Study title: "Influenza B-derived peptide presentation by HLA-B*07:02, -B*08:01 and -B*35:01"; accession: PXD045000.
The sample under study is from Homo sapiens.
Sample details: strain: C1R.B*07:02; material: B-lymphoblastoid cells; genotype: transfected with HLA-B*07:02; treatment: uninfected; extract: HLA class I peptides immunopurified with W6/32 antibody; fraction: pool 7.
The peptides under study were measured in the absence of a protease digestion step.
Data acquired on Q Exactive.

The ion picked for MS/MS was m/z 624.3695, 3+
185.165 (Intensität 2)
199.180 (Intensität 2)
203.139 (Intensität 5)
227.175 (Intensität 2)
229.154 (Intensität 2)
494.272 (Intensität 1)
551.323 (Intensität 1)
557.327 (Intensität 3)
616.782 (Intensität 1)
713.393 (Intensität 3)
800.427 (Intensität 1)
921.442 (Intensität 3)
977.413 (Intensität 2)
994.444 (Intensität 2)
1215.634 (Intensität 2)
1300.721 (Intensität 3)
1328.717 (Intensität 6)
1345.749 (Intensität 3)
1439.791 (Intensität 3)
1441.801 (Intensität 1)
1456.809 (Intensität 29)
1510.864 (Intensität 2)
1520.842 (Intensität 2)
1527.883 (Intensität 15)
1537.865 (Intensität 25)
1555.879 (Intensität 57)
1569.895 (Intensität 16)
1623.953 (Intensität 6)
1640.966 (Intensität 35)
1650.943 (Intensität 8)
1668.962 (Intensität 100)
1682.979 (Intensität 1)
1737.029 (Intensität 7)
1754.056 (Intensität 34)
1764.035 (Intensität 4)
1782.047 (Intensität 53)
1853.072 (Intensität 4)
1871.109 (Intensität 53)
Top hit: QARNFERNKAIKVIIA
Confidence: 90%
Mods: none; Formula: C83H143N27O22; Mass error: -1.8 ppm; Bonds covered: 6 of 15; Taxon: Homo sapiens; Neutral mass: 1870.087 Da; Residues whose order the peaks leave open: Q1-A10
Peak labels:
185.165 (Intensität 2) [n/a]
199.180 (Intensität 2) [int(II-28)]
203.139 (Intensität 5) [y2]
227.175 (Intensität 2) [int(II)]
229.154 (Intensität 2) [n/a]
494.272 (Intensität 1) [n/a]
551.323 (Intensität 1) [n/a]
557.327 (Intensität 3) [n/a]
616.782 (Intensität 1) [n/a]
713.393 (Intensität 3) [n/a]
800.427 (Intensität 1) [n/a]
921.442 (Intensität 3) [n/a]
977.413 (Intensität 2) [n/a]
994.444 (Intensität 2) [n/a]
1215.634 (Intensität 2) [b10]
1300.721 (Intensität 3) [a11]
1328.717 (Intensität 6) [b11]
1345.749 (Intensität 3) [n/a]
1439.791 (Intensität 3) [b12-17]
1441.801 (Intensität 1) [n/a]
1456.809 (Intensität 29) [b12]
1510.864 (Intensität 2) [n/a]
1520.842 (Intensität 2) [n/a]
1527.883 (Intensität 15) [a13]
1537.865 (Intensität 25) [b13-18]
1555.879 (Intensität 57) [b13]
1569.895 (Intensität 16) [n/a]
1623.953 (Intensität 6) [n/a]
1640.966 (Intensität 35) [a14]
1650.943 (Intensität 8) [b14-18]
1668.962 (Intensität 100) [b14]
1682.979 (Intensität 1) [n/a]
1737.029 (Intensität 7) [n/a]
1754.056 (Intensität 34) [a15]
1764.035 (Intensität 4) [b15-18]
1782.047 (Intensität 53) [b15]
1853.072 (Intensität 4) [n/a]
1871.109 (Intensität 53) [n/a]